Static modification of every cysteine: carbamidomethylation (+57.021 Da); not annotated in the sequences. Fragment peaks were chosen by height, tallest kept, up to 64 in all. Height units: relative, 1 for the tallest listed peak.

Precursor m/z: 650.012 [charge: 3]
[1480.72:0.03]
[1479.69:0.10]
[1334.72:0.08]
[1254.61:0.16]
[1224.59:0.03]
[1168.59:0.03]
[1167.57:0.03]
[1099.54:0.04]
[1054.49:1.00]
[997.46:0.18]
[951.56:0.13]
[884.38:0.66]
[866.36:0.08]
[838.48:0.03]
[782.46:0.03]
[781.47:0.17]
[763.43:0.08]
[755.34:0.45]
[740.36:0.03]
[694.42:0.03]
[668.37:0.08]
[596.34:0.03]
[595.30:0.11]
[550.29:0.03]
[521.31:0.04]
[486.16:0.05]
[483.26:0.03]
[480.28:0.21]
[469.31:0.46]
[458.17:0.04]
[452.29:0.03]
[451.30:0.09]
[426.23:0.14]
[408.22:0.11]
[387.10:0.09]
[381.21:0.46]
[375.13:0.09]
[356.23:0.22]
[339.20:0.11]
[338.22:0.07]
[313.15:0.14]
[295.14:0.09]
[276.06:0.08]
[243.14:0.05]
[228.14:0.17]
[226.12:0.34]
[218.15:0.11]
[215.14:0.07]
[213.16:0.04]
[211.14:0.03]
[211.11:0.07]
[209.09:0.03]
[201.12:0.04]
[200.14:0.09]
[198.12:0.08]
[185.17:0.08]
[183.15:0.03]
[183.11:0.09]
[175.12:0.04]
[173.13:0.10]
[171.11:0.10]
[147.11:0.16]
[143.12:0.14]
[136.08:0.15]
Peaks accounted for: 147.11 y(1); 218.15 y(2); 381.21 y(3); 480.28 y(4); 595.30 y(5); 755.34 y(6); 884.38 y(7); 997.46 y(8); 1054.49 y(9); 1167.57 y(10); 1254.61 y(11); 740.36 y(13)^2+; 228.14 b(2); 356.23 b(3); 469.31 b(4); 694.42 b(6); 951.56 b(9); 201.12 y(2)-NH3; 866.36 y(7)-H2O; 211.11 b(2)-NH3; 338.22 b(3)-H2O; 339.20 b(3)-NH3; 451.30 b(4)-H2O; 452.29 b(4)-NH3; 200.14 a(2); 143.12 LG-CO internal; 171.11 LG internal; 183.15 IP-CO internal; 198.12 PQ-CO internal; 211.14 IP internal; 226.12 PQ internal; 276.06 CD internal; 295.14 PQS-H2O internal; 313.15 PQS internal; 375.13 CDV internal; 426.23 IPQS internal; 483.26 PQSLG internal; 596.34 PQSLGL internal; 136.08 imm(Y)
Best hit: LNKIPQSLGLECDVYAK (99%)
Calculated mass: 1947.0135 Da
Matched intensity: 81%
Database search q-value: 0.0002
Source protein: Cystathionine beta-synthase (BJF96_g3235, A0A444RSI8)
Location: 31-47
Organism: Verticillium dahliae
Measured neutral mass: 1947.014 Da

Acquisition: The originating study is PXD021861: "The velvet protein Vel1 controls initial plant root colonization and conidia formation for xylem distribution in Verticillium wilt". Organism(s): Verticillium dahliae JR2. Conditions of this sample: strain: JR2; material: mycelium; medium: potato dextrose medium; time: 72 h growth; extract: GFP-Trap affinity pull-down. Proteolysis: trypsin. MS used: Q Exactive HF. Fragments with a clear isotope pattern were recalculated as singly charged ions.